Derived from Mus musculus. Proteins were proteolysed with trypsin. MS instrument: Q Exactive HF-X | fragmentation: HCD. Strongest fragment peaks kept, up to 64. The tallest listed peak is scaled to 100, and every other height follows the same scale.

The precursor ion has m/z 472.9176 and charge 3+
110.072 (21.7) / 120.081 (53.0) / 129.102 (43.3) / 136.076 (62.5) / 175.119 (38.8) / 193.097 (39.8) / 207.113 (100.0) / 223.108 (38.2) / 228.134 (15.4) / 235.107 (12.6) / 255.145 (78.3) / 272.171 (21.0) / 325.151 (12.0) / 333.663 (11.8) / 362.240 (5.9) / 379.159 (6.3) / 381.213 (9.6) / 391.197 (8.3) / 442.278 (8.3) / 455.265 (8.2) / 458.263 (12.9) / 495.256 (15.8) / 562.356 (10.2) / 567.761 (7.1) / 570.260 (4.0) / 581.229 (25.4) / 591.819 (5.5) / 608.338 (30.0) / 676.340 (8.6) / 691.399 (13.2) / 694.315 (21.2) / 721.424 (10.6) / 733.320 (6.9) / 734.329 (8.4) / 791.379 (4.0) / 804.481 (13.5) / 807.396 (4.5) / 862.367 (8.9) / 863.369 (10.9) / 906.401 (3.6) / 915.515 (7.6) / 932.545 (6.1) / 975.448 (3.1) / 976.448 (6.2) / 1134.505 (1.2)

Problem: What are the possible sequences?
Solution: SFSYQLESLKSK
Confidence in the match: 99%

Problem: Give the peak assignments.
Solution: 120.081 (imm F), 129.102 (y1-H2O), 136.076 (imm Y), 207.113 (a2), 235.107 (b2), 362.240 (y3), 379.159 (internal SYQ), 458.263 (y8-NH3^2), 562.356 (y5), 591.819 (y10^2), 691.399 (y6), 804.481 (y7), 915.515 (y8-NH3), 932.545 (y8)
Probably mixed in: AEHDQLLLNYAK [z=3] - 381.213 (y3), 495.256 (y4), 581.229 (b5), 608.338 (y5), 694.315 (b6), 721.424 (y6), 807.396 (b7)